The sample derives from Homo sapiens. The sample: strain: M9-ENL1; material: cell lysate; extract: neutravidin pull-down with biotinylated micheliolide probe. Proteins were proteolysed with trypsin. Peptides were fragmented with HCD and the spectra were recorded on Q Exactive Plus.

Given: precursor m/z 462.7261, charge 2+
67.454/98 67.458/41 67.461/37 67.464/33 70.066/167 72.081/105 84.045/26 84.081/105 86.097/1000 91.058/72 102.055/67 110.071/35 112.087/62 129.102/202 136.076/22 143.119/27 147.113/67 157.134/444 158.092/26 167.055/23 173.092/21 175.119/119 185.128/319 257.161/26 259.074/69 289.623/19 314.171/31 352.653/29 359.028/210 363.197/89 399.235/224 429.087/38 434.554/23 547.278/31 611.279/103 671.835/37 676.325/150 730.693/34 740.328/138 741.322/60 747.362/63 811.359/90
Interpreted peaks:
| m/z | ion |
|---|---|
| 175.119 | y1 |
| 363.197 | y3 |
| 611.279 | y5 |
| 740.328 | y6 |
| 811.359 | y7 |
| 185.128 | b2 |
| 314.171 | b3 |
| 158.092 | y1-NH3 |
| 676.325 | y6-CH4SO |
| 747.362 | y7-CH4SO |
| 157.134 | a2 |
| 84.045 | immonium E-H2O |
| 86.097 | immonium L/I |
| 102.055 | immonium E |
| 112.087 | immonium R-NH3 |
First choice: LAEM(ox)TSTR (99%)
PTMs: oxidation on M4; Molecular formula: C36H65N11O15S; Bond coverage: 5 of 7; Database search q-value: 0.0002; Source protein: Retinoblastoma-associated protein (RB1, P06400); Residues: 901-908; Species: Homo sapiens; Measured neutral mass: 923.438 Da; Order not fixed by the main ion series: M4-T5, S6-T7